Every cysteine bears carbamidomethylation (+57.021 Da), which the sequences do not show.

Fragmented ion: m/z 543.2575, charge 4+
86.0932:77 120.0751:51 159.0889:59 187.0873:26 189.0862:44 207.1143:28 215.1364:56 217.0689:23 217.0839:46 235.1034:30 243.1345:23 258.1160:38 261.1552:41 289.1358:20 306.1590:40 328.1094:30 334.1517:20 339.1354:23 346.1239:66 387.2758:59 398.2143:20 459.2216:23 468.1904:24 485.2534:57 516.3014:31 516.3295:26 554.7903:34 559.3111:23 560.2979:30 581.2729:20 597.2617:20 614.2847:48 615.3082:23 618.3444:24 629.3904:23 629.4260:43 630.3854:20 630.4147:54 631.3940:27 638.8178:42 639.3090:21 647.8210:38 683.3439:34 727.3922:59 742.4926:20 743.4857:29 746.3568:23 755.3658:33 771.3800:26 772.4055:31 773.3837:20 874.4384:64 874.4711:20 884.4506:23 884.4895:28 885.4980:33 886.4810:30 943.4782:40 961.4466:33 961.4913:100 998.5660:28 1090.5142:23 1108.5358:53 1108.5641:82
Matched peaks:
ion	m/z
y2 +NK	261.1552
y3 +H	398.2143
y4 +S	485.2534
y5 +E	614.2847
y7 +FL	874.4384
y8 +S	961.4913
y9 +F	1108.5358
y10²⁺ +W	647.8210
y11²⁺ +A	683.3439
y13²⁺ +GS	755.3658
b2 +SE	217.0839
b3 +E	346.1239
y5-NH3	597.2617
y8-H2O	943.4782
y9-H2O	1090.5142
y10-H2O²⁺	638.8178
y10-NH3²⁺	639.3090
y13-H2O²⁺	746.3568
b3-H2O	328.1094
a2	189.0862
imm. W	159.0889
Leading candidate: SEEITTGSAWFSFLESHNK
Estimated confidence: 0.99
Mods: none
Elemental formula: C97H140N24O33
Monoisotopic mass: 2169.0015 Da
Cleavages seen: 12 of 18
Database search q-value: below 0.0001
Stretches of unproven order: S1-E2, I4-T6, G7-S8, F13-L14, N18-K19

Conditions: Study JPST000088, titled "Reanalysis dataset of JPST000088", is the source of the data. Sample origin: Homo sapiens. Raw data were re-searched with three search engines and a combined score under target-decoy FDR control. Runs are repeated analyses of the same fibroblast line, with no experimental groups. Digestion protease: trypsin. The experiment used TripleTOF 5600 as its mass spectrometer.